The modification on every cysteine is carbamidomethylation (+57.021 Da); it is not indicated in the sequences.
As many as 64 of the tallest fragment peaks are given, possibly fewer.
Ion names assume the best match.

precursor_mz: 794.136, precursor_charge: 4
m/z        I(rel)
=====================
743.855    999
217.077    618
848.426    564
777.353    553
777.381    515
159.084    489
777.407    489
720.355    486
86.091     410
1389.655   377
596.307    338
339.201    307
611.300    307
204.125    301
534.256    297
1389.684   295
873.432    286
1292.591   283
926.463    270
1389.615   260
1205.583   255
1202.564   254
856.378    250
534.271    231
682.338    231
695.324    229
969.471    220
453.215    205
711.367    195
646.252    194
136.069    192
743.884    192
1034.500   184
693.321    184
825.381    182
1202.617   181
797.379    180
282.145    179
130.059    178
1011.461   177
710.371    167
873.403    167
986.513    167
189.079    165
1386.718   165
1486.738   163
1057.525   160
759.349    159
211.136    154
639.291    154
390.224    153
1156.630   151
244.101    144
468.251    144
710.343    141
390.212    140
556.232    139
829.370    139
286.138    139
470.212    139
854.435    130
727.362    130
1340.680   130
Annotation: y3 = 390.212, y5 = 534.271, y6 = 720.355, y7 = 777.381, y8 = 848.426, y9 = 1034.500, y13 = 1292.591, y14 = 1389.615, y14++ = 695.324, y15++ = 743.855, b10 = 1202.564, b12 = 1386.718, y7-H2O = 759.349, internal SPP = 282.145, internal PPSGGG = 453.215, internal PLQE = 468.251, internal PLQEQ = 596.307
Candidates, best first:
#1 SEIPLQEQNYLAVDSPPSGGGWAGWGSWGK (0.90)
Calculated mass: 3172.4890 Da
Share of listed intensity explained: 33%
Backbone bonds with an ion: 11 of 29
From protein: Protein NOXP20 (FAM114A1, Q8IWE2)
Protein positions: 106-135
Protein's organism: Homo sapiens
Precursor neutral mass: 3172.515 Da

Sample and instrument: Organism of origin: Homo sapiens. Peptides were identified with three search engines combined by a search-engine-independent score at 1% false discovery rate. Runs appear to be repeated analyses of one cell line without experimental groups. Sample conditions: strain: TIG-120; material: dermal fibroblast cells. Peptides were generated by digestion with trypsin. Mass spectrometer used: TripleTOF 5600.